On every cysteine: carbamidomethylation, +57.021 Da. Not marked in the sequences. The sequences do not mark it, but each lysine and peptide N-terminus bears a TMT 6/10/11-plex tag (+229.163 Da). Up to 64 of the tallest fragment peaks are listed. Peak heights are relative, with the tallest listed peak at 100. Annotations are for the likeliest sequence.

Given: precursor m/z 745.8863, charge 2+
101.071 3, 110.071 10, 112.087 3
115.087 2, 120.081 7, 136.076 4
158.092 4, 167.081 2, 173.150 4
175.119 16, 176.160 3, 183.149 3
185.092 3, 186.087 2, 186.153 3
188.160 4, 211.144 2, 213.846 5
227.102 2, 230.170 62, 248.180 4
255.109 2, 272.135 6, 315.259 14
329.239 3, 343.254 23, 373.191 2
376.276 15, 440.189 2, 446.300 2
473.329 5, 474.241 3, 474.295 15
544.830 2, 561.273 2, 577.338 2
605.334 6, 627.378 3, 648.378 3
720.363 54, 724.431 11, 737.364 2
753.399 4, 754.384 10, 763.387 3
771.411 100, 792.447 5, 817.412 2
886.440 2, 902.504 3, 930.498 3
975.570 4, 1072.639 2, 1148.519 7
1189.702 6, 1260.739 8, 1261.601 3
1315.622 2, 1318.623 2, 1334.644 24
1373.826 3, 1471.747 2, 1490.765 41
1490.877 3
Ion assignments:
- 175.119: y1 +R
- 474.241: y4 +GQN
- 561.273: y5 +S
- 771.411: y7 +PL
- 886.440: y8 +D
- 1148.519: y10 +MM
- 343.254: b1 +L
- 474.295: b2 +M
- 605.334: b3 +M
- 720.363: b4 +D
- 817.412: b5 +P
- 930.498: b6 +L
- 158.092: y1-NH3
- 272.135: y2-NH3
- 753.399: y7-H2O
- 754.384: y7-NH3
- 315.259: a1
- 446.300: a2
- 577.338: a3
- 902.504: a6
- 1490.765: parent
- 183.149: int. PL-CO
- 186.087: int. GQ
- 211.144: int. PL
- 101.071: Q immonium
- 112.087: R-NH3 immonium
- 230.170: cleaved tag
Call: LMMDPLSGQNR
Chance of being right: 0.99
Modifications: only the fixed ones
Theoretical neutral mass: 1489.7584 Da
Error: -0.2 ppm
Explained intensity: 70%
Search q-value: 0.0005
Protein: Heterogeneous nuclear ribonucleoprotein R (HNRNPR, O43390)
Protein's organism: Homo sapiens

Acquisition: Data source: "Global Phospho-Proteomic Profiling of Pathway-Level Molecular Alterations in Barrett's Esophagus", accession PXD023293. Sample organism: Homo sapiens. The proteins had been digested by trypsin. Instrument of acquisition: Q Exactive HF-X. Peaks come from MaxQuant's processed lists, in which most multiply charged fragments are given as 1+.